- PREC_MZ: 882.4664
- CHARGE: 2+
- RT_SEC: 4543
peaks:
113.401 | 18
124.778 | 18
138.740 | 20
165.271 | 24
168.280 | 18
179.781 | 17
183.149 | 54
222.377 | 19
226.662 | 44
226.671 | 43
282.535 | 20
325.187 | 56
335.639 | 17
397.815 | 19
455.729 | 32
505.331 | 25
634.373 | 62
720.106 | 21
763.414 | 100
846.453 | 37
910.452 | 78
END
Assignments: 505.331 -> b2+ +[+304.2071]-SI, 634.373 -> b3+ +E, 763.414 -> b4+ +E, 910.452 -> b5+ +M[+15.9949], 846.453 -> b5-CH4SO+, 325.187 -> internal PLN
ID: [+304.2071]-SIEEM[+15.9949]PLNVADLI
Match confidence: 60%
Observed mass: 1762.918 Da

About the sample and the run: The sample material stems from Homo sapiens. Experimental condition: strain: LNCaP; material: nuclear lysate. Peptides were generated by digestion with trypsin. Tandem mass spectra were obtained on Orbitrap Exploris 480 by means of HCD fragmentation.